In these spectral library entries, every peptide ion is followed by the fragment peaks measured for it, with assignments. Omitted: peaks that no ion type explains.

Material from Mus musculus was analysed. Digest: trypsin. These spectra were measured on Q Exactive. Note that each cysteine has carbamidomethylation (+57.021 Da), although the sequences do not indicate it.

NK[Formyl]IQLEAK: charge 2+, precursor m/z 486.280
1. 130.087 <18> <y1-17>
2. 147.113 <16> <y1>
3. 200.140 <13> <y2-18>
4. 218.150 <45> <y2>
5. 242.150 <40> <int. IQ>
6. 242.186 <14> <int. K[Formyl]I-28>
7. 243.134 <10> <int. LE>
8. 243.145 <4> <a2>
9. 254.114 <15> <b2-17>
10. 270.182 <6> <int. K[Formyl]I>
11. 271.140 <92> <b2>
12. 314.171 <5> <int. LEA>
13. 329.182 <28> <y3-18>
14. 347.193 <20> <y3>
15. 355.234 <5> <int. IQL>
16. 367.198 <5> <b3-17>
17. 371.193 <15> <int. QLE>
18. 384.224 <10> <b3>
19. 442.233 <12> <int. QLEA>
20. 460.277 <41> <y4>
21. 570.325 <19> <y5-18>
22. 571.309 <38> <y5-17>
23. 588.335 <44> <y5>
24. 701.419 <100> <y6>
25. 857.512 <7> <y7>
Assignment confidence: 90%

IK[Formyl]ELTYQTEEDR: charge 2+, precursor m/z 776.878
1. 136.076 <5> <Imm-Y>
2. 175.119 <25> <y1>
3. 215.139 <4> <int. LT>
4. 242.186 <6> <a2>
5. 258.144 <4> <int. K[Formyl]E-28>
6. 268.129 <3> <int. K[Formyl]E-18>
7. 270.181 <83> <b2>
8. 286.140 <31> <int. K[Formyl]E>
9. 290.146 <12> <y2>
10. 326.171 <4> <int. ELT-18>
11. 344.181 <4> <int. ELT>
12. 359.155 <3> <int. QTE>
13. 399.224 <61> <b3>
14. 419.188 <12> <y3>
15. 548.233 <4> <y4>
16. 649.278 <35> <y5>
17. 759.320 <5> <y6-18>
18. 760.313 <13> <y6-17>
19. 940.399 <80> <y7>
20. 1024.427 <5> <y8-17>
21. 1041.448 <100> <y8>
22. 1154.530 <67> <y9>
23. 1265.572 <21> <y10-18>
24. 1283.574 <100> <y10>
25. 1439.663 <15> <y11>
Assignment confidence: 90%